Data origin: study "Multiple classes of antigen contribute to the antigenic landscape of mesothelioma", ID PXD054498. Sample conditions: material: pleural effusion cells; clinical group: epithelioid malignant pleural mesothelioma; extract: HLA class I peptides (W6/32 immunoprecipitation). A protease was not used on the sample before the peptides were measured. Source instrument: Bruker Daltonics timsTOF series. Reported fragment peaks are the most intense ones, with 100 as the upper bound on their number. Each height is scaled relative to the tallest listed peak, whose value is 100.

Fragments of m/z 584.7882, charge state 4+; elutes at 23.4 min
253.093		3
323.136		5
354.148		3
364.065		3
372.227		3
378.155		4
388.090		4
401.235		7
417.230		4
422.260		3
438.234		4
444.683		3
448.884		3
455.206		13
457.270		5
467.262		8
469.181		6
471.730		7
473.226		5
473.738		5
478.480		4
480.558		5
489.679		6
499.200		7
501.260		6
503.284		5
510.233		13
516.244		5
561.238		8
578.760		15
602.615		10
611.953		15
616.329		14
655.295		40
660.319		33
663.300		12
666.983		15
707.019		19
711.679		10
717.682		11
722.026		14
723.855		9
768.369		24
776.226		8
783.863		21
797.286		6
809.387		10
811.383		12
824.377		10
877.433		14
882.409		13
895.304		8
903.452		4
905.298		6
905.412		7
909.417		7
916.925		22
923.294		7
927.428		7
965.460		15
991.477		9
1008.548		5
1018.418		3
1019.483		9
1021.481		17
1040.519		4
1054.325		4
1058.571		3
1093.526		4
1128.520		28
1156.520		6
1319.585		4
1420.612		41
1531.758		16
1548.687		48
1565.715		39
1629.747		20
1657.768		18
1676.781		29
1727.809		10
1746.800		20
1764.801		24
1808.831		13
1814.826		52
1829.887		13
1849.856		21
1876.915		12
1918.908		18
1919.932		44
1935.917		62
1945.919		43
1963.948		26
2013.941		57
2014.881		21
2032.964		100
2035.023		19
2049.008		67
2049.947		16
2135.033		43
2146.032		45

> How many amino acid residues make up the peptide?
21 residues in total.

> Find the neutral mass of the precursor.
2335.124 Da, found by subtracting 1.00728 from the m/z and multiplying the difference by 4.

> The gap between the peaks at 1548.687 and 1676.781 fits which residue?
The residue mass of lysine (K) is 128.095, which matches the gap of 128.094.

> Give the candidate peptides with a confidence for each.
SVMHEALHNHYTQKSLSLSPG [firm, 99%]

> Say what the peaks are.
1935.92 [a17]; 1548.69 [b13]; 2146.03 [b19-H2O]; 1945.92 [b17-H2O]; 1420.61 [b12]; 655.30 [b6]; 660.32 [b11^2]; 1676.78 [b14]; 1128.52 [a10]; 1963.95 [b17]; 768.37 [b7]; 1746.80 [b15-NH3]; 578.76 [b10^2]; 722.03 [b19^3]; 877.43 [a8]; 455.21 [b4]; 510.23 [b9^2]; 882.41 [b15^2]; 1876.92 [b16]; 1019.48 [b9]; 991.48 [a9]; 905.41 [b8]; 401.24 [SLSL internal]; 1156.52 [b10]; 469.18 [MHEA internal]; 457.27 [QKSL internal]; 1319.59 [b11]